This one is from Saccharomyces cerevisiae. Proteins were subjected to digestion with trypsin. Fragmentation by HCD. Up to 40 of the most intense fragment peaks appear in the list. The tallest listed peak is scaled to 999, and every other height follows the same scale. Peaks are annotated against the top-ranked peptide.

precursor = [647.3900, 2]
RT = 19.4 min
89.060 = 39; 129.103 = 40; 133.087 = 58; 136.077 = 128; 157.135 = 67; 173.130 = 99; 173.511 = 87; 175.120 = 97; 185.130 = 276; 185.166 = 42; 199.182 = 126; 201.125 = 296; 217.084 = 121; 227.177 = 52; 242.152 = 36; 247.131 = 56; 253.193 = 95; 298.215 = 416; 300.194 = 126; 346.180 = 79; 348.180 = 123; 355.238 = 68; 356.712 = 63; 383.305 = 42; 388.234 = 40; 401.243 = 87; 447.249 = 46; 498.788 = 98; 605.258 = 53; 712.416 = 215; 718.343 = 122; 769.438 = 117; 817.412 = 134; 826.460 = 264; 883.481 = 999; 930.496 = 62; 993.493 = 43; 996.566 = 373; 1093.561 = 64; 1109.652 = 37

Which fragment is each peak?
  175.120 y1 +R
  388.234 y4 +AAA
  712.416 y8
  356.712 y8^2
  769.438 y9 +G
  826.460 y10 +G
  883.481 y11 +G
  996.566 y12 +I
  498.788 y12^2
  1109.652 y13 +I
  185.130 b2 +LA
  298.215 b3 +I
  157.135 a2
  199.182 int. II-CO
  227.177 int. II
  242.152 int. GLA
  355.238 int. AIIG

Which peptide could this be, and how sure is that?
LAIIGGGPGGLAAAR (0.99)

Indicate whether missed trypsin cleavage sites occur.
None were missed.

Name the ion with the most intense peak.
It is y11 at m/z 883.481: the last 11 residues (GGGPGGLAAAR), charge 1+.